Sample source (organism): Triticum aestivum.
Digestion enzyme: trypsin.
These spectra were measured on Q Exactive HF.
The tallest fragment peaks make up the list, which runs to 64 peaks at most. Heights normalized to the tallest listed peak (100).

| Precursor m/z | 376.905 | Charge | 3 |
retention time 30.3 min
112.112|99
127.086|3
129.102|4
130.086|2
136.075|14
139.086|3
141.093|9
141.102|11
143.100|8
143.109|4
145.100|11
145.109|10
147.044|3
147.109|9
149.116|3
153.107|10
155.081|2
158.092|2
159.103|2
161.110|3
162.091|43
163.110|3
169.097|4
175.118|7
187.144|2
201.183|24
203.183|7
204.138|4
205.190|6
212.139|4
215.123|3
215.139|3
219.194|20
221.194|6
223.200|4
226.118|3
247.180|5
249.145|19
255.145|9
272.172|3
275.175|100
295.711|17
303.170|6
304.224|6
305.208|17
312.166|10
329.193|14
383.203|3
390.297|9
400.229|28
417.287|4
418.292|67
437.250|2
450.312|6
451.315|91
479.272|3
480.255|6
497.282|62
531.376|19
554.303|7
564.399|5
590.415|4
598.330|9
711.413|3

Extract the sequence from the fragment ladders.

Taking the precursor at m/z 376.905 with its charge of 3+, we get a neutral mass of 1127.693 Da.

y series, read from the C-terminus, beginning at water plus a proton (19.018):
y1 175.118: +156.100 = R
y2 272.172: +97.054 = P
y3 329.193: +57.021 = G
y4 400.229: +71.036 = A
y5 497.282: +97.053 = P
y6 598.330: +101.048 = T
y7 711.413: +113.083 = L/I
MH+ exceeds the last y ion by 417.29, corresponding to L/I with the terminal +304.21

Start at 1.007 (a proton) and follow the b series from the N-terminus:
b1 418.292: +417.285 = L/I with the terminal +304.21
b2 531.376: +113.084 = L/I

[+304.2054]-IITPAGPR matches; calculated mass 1127.697 Da. These steps cannot tell L from I.

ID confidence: 99%
Fragment annotation: [(158.092, "y(1)-NH3"), (175.118, "y(1)"), (226.118, "PAG internal"), (249.145, "y(5)^2"), (255.145, "y(2)-NH3"), (272.172, "y(2)"), (312.166, "y(3)-NH3"), (329.193, "y(3)"), (383.203, "y(4)-NH3"), (390.297, "a(1)"), (400.229, "y(4)"), (418.292, "b(1)"), (480.255, "y(5)-NH3"), (497.282, "y(5)"), (531.376, "b(2)"), (598.330, "y(6)"), (711.413, "y(7)")]